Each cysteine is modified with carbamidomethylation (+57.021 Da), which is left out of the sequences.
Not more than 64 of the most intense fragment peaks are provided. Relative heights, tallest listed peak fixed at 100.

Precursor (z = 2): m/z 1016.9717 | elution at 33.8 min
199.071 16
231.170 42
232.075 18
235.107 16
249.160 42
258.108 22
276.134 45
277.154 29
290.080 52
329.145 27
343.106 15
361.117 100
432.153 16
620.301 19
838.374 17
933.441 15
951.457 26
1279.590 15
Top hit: FQSSAVM[+15.9949]ALQEACEAYLV 0.90
Mods: oxidation on M7
Formula: C88H137N21O30S2
Calculated mass: 2031.9282 Da
Share of listed intensity explained: 63%
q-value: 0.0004
Protein match: Histone H3.1 (H3C1, P68431)
Residues: 85-102
Precursor neutral mass: 2031.929 Da
Fragment assignments:
199.071 16 unknown
231.170 42 y2
232.075 18 unknown
235.107 16 unknown
249.160 42 unknown
258.108 22 unknown
276.134 45 b2
277.154 29 unknown
290.080 52 unknown
329.145 27 internal-QEA
343.106 15 internal-EAC-H2O
361.117 100 internal-EAC
432.153 16 internal-ACEA
620.301 19 b6
838.374 17 b8
933.441 15 b9-H2O
951.457 26 b9
1279.590 15 b12

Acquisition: The biological source of the sample is Homo sapiens. Conditions of this sample: material: neutrophil extracellular trap proteins (nuclease-released); treatment: PMA (phorbol 12-myristate 13-acetate); dose: 50 nM; time: 4 h stimulation; medium: RPMI 1640 with 2% human AB serum. The protease used was trypsin. Acquired on Q Exactive.